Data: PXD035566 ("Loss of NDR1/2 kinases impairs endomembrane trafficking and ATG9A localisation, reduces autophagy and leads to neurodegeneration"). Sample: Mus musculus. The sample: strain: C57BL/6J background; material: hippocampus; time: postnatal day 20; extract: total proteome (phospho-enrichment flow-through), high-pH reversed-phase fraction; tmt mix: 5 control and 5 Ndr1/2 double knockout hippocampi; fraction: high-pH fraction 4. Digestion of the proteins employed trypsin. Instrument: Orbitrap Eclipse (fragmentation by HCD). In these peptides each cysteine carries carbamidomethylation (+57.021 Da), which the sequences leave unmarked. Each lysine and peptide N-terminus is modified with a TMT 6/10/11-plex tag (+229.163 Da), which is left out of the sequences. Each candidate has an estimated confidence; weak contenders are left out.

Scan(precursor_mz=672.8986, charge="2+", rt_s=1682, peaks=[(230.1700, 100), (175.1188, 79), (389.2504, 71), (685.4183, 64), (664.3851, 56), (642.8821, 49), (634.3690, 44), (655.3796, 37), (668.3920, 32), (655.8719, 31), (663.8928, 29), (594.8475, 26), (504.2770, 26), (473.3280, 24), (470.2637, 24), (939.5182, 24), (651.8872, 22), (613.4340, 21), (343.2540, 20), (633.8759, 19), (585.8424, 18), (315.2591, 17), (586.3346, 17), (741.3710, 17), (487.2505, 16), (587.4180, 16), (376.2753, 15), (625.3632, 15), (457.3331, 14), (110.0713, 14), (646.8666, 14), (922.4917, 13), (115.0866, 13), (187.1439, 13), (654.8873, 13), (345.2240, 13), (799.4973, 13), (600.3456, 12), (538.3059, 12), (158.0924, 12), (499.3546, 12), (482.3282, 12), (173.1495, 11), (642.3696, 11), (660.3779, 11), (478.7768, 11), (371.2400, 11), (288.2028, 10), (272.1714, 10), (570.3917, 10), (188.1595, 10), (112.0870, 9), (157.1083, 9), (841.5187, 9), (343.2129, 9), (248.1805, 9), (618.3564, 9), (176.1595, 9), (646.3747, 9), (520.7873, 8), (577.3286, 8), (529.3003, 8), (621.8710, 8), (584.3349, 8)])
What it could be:
#1 IRADRDTIR: 0.99
Mods: only the fixed ones | Molecular formula: C53[13C]4H102N19[15N]O17 | Theoretical neutral mass: 1343.7836 Da | Explained intensity: 56% | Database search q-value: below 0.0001 | Protein match: Neuronal pentraxin receptor (Nptxr, Q99J85) | Organism: Mus musculus | Measured neutral mass: 1343.783 Da
Matched peaks:
* 112.0870 = immonium R-NH3
* 157.1083 = y1-H2O
* 158.0924 = y1-NH3
* 175.1188 = y1
* 230.1700 = intact tag
* 288.2028 = y2
* 315.2591 = a1
* 343.2129 = b4^2+
* 343.2540 = b1
* 371.2400 = y3-H2O
* 389.2504 = y3
* 470.2637 = b6-NH3^2+
* 478.7768 = b6^2+
* 482.3282 = b2-NH3
* 487.2505 = y4-NH3
* 499.3546 = b2
* 504.2770 = y4
* 520.7873 = b7-NH3^2+
* 529.3003 = b7^2+
* 570.3917 = b3
* 577.3286 = b8-NH3^2+
* 585.8424 = b8^2+
* 642.3696 = y5-H2O
* 660.3779 = y5
* 663.8928 = prec-H2O^2+
* 664.3851 = prec-NH3^2+
* 668.3920 = b4-NH3
* 685.4183 = b4
* 841.5187 = b5
* 939.5182 = b6-NH3